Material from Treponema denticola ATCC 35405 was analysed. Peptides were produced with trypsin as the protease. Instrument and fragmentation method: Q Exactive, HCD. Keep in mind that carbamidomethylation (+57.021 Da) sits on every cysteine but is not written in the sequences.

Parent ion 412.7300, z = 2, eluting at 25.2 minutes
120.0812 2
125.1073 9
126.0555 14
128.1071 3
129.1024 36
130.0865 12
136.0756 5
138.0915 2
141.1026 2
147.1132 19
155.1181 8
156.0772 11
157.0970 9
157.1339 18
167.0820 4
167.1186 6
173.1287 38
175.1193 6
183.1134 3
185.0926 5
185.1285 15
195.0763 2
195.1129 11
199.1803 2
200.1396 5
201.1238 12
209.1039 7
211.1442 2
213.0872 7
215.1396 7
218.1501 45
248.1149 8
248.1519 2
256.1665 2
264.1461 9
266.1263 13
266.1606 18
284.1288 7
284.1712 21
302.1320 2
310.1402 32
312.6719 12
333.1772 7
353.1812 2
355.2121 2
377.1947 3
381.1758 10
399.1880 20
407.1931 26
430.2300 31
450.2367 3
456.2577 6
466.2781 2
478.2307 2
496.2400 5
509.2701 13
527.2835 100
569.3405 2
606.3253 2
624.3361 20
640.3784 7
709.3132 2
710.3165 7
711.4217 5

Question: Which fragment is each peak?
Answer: {"y1-H2O": 129.1024, "y1-NH3": 130.0865, "y1": 147.1132, "int SP-CO": 157.0970, "int SP-H2O": 167.0820, "int PP-CO": 167.1186, "a2": 173.1287, "b2-H2O": 183.1134, "int SP": 185.0926, "int PP": 195.1129, "y2-H2O": 200.1396, "b2": 201.1238, "int PD": 213.0872, "y2": 218.1501, "y5²⁺": 264.1461, "int PPD": 310.1402, "y6²⁺": 312.6719, "y3": 333.1772, "int PPDA": 381.1758, "int PPPD": 407.1931, "y4": 430.2300, "int PPPDA": 478.2307, "y5-H2O": 509.2701, "y5": 527.2835, "y6-H2O": 606.3253, "y6": 624.3361}

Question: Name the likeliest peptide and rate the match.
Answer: LSPPPDAK - very high, 99%

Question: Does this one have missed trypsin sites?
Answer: Zero missed sites.

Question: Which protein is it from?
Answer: Ion-translocating oxidoreductase complex subunit C (nqrA, Q73PG1), residues 146 to 153.